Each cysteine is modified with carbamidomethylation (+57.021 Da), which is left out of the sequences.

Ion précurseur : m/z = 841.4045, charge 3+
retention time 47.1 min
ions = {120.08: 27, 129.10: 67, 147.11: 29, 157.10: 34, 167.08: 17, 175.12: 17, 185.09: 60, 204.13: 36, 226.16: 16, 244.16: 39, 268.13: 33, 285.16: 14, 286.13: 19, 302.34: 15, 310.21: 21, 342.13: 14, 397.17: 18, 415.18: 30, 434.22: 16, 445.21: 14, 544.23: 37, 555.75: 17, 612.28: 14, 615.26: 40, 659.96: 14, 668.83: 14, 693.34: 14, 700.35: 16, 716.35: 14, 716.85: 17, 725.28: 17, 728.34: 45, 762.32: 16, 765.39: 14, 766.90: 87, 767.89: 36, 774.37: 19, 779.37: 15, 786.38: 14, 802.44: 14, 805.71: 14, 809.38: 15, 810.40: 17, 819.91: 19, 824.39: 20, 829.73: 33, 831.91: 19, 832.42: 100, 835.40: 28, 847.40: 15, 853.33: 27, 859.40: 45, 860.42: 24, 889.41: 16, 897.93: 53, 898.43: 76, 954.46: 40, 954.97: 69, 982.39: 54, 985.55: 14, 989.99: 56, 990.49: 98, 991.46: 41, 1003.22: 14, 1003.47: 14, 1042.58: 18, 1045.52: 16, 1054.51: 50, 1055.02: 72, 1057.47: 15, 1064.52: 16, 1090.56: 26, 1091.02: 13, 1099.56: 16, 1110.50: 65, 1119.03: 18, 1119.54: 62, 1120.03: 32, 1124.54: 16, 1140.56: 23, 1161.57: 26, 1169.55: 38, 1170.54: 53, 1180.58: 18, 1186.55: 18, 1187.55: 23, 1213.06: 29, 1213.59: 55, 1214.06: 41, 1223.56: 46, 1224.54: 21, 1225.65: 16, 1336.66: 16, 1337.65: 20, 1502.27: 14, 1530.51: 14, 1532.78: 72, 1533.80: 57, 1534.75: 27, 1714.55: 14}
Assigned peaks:
- y1+ +K, 147.11
- y2+ +G, 204.13
- y4+ +TE, 434.22
- y6+ +CM, 725.28
- y7+ +Q, 853.33
- y8+ +E, 982.39
- y9+ +K, 1110.50
- y9++, 555.75
- y10+ +L, 1223.56
- y10++, 612.28
- y11+ +I, 1336.66
- y11++, 668.83
- y13+ +PV, 1532.78
- y13++, 766.90
- y14++ +M, 832.42
- y15++ +M, 897.93
- y16++ +I, 954.46
- y17++ +A, 989.99
- y18++ +E, 1054.51
- y19++ +E, 1119.03
- y20++ +T, 1169.55
- y21++ +S, 1213.06
- b2+ +PS, 185.09
- b3+ +T, 286.13
- b4+ +E, 415.18
- b5+ +E, 544.23
- b6+ +A, 615.26
- b7+ +I, 728.34
- b8+ +M, 859.40
- b11+ +MPV, 1186.55
- y1-H2O+, 129.10
- y15-NH3++, 889.41
- y18-H2O++, 1045.52
- b2-H2O+, 167.08
- b3-H2O+, 268.13
- b4-H2O+, 397.17
- a2+, 157.10
- parent-H2O+++, 835.40
- int PVI, 310.21
- int EAIM, 445.21
- y15++ iso1, 898.43
- y16++ iso1, 954.97
- y17++ iso1, 990.49
- b11+ iso1, 1187.55
Ranked matches:
#1 PSTEEAIMMPVILKEQCMTEGK, confident, 99%
Formula: C106H180N26O36S4
Monoisotopic mass: 2521.1936 Da
Backbone bonds with an ion: 18 of 21

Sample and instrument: Experimental condition: run type: standard. Note that fragmentation was by HCD. The sample consists of synthetic peptides.